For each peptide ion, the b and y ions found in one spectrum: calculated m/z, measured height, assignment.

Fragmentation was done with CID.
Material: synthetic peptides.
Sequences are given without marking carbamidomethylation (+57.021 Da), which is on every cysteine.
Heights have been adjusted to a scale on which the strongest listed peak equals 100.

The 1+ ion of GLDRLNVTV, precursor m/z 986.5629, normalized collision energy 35
- 442.241 = 13 (b4)
- 555.325 = 3 (b5)
- 669.368 = 12 (b6)
- 701.430 = 100 (y6)
- 768.436 = 9 (b7)
- 816.457 = 5 (y7)
- 869.484 = 17 (b8)

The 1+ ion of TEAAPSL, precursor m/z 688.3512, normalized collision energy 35
- 219.134 = 3 (y2)
- 231.098 = 2 (b2)
- 302.135 = 4 (b3)
- 316.187 = 100 (y3)
- 373.172 = 11 (b4)
- 387.224 = 8 (y4)
- 458.261 = 7 (y5)
- 470.225 = 4 (b5)
- 557.257 = 9 (b6)

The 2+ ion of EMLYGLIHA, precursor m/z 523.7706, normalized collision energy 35
- 227.114 = 12 (y2)
- 261.090 = 14 (b2)
- 337.187 = 14 (y6^2)
- 340.198 = 40 (y3)
- 374.174 = 4 (b3)
- 393.729 = 29 (y7^2)
- 453.282 = 19 (y4)
- 459.249 = 8 (y8^2)
- 479.247 = 100 (b8^2)
- 510.303 = 76 (y5)
- 537.238 = 1 (b4)
- 594.259 = 2 (b5)
- 673.367 = 33 (y6)
- 707.343 = 4 (b6)
- 786.451 = 27 (y7)
- 820.427 = 6 (b7)
- 917.491 = 2 (y8)

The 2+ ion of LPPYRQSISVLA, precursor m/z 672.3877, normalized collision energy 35
- 203.139 = 3 (y2)
- 211.144 = 2 (b2)
- 378.214 = 3 (b6^2)
- 389.239 = 3 (y4)
- 421.730 = 4 (b7^2)
- 471.260 = 1 (b4)
- 478.272 = 3 (b8^2)
- 502.324 = 3 (y5)
- 521.788 = 10 (b9^2)
- 567.319 = 9 (y10^2)
- 571.322 = 83 (b10^2)
- 589.356 = 3 (y6)
- 615.846 = 39 (y11^2)
- 627.361 = 100 (b5)
- 717.414 = 1 (y7)
- 755.420 = 3 (b6)
- 842.452 = 7 (b7)
- 873.515 = 2 (y8)
- 955.536 = 18 (b8)
- 1042.568 = 4 (b9)
- 1133.631 = 21 (y10)
- 1141.636 = 15 (b10)

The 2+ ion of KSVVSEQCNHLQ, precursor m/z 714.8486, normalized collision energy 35
- 260.160 = 6 (y2)
- 315.203 = 4 (b3)
- 379.706 = 2 (b7^2)
- 397.219 = 7 (y3)
- 400.179 = 2 (y6^2)
- 414.271 = 12 (b4)
- 459.721 = 2 (b8^2)
- 501.303 = 3 (b5)
- 508.217 = 2 (y8^2)
- 511.262 = 12 (y4)
- 516.743 = 4 (b9^2)
- 557.751 = 4 (y9^2)
- 585.272 = 93 (b10^2)
- 607.285 = 5 (y10^2)
- 630.346 = 15 (b6)
- 641.814 = 100 (b11^2)
- 650.801 = 7 (y11^2)
- 671.293 = 19 (y5)
- 758.404 = 6 (b7)
- 799.352 = 10 (y6)
- 918.435 = 4 (b8)
- 928.394 = 11 (y7)
- 1015.426 = 55 (y8)
- 1032.478 = 8 (b9)
- 1114.495 = 19 (y9)
- 1169.537 = 15 (b10)
- 1213.563 = 8 (y10)
- 1282.621 = 10 (b11)
- 1300.595 = 23 (y11)

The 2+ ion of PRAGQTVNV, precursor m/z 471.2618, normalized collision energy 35
- 232.129 = 43 (y2)
- 254.161 = 9 (b2)
- 255.643 = 2 (b5^2)
- 306.167 = 2 (b6^2)
- 325.198 = 2 (b3)
- 331.198 = 4 (y3)
- 355.701 = 6 (b7^2)
- 382.220 = 2 (b4)
- 412.722 = 68 (b8^2)
- 432.245 = 4 (y4)
- 510.278 = 14 (b5)
- 611.326 = 14 (b6)
- 688.362 = 4 (y7)
- 710.394 = 100 (b7)
- 824.437 = 6 (b8)

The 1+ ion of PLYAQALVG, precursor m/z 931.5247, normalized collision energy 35
- 374.207 = 1 (b3)
- 445.245 = 3 (b4)
- 558.325 = 3 (y6)
- 573.303 = 10 (b5)
- 644.340 = 15 (b6)
- 757.424 = 49 (b7)
- 856.493 = 100 (b8)

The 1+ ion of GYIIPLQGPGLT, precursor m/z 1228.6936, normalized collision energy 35
- 444.245 = 2 (y5)
- 572.304 = 6 (y6)
- 657.397 = 1 (b6)
- 782.441 = 100 (y8)
- 785.456 = 19 (b7)
- 842.477 = 17 (b8)
- 895.525 = 15 (y9)
- 939.530 = 2 (b9)
- 996.551 = 13 (b10)
- 1008.609 = 3 (y10)
- 1109.635 = 88 (b11)

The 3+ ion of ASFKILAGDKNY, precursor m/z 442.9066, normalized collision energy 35
- 159.076 = 10 (b2)
- 182.081 = 6 (y1)
- 270.127 = 1 (y4^2)
- 296.124 = 1 (y2)
- 298.637 = 21 (y5^2)
- 330.708 = 18 (b6^2)
- 334.156 = 31 (y6^2)
- 366.226 = 38 (b7^2)
- 390.698 = 8 (y7^2)
- 394.737 = 7 (b8^2)
- 424.219 = 11 (y3)
- 434.240 = 5 (b4)
- 511.287 = 12 (y9^2)
- 516.298 = 4 (b10^2)
- 539.246 = 11 (y4)
- 547.324 = 12 (b5)
- 573.319 = 47 (b11^2)
- 584.822 = 100 (y10^2)
- 596.267 = 52 (y5)
- 628.338 = 17 (y11^2)
- 660.408 = 27 (b6)
- 667.305 = 25 (y6)
- 731.445 = 12 (b7)

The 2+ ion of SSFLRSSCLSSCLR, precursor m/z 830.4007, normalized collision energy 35
- 288.203 = 6 (y2)
- 322.140 = 6 (b3)
- 435.224 = 6 (b4)
- 448.234 = 15 (y3)
- 491.726 = 9 (y8^2)
- 519.755 = 6 (b9^2)
- 535.266 = 9 (y4)
- 563.271 = 9 (b10^2)
- 591.325 = 24 (b5)
- 613.292 = 9 (y10^2)
- 622.298 = 32 (y5)
- 669.834 = 18 (y11^2)
- 678.357 = 6 (b6)
- 686.803 = 9 (b12^2)
- 735.382 = 24 (y6)
- 743.369 = 18 (y12^2)
- 765.389 = 32 (b7)
- 895.412 = 24 (y7)
- 925.420 = 9 (b8)
- 982.444 = 41 (y8)
- 1038.504 = 32 (b9)
- 1069.476 = 100 (y9)
- 1125.536 = 21 (b10)
- 1212.568 = 21 (b11)
- 1372.598 = 18 (b12)
- 1485.682 = 24 (b13)

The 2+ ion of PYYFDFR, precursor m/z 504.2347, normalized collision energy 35
- 175.119 = 1 (y1)
- 261.123 = 29 (b2)
- 322.187 = 100 (y2)
- 424.187 = 12 (b3)
- 437.214 = 4 (y3)
- 571.255 = 3 (b4)
- 584.283 = 19 (y4)
- 686.282 = 79 (b5)
- 747.346 = 94 (y5)
- 910.409 = 13 (y6)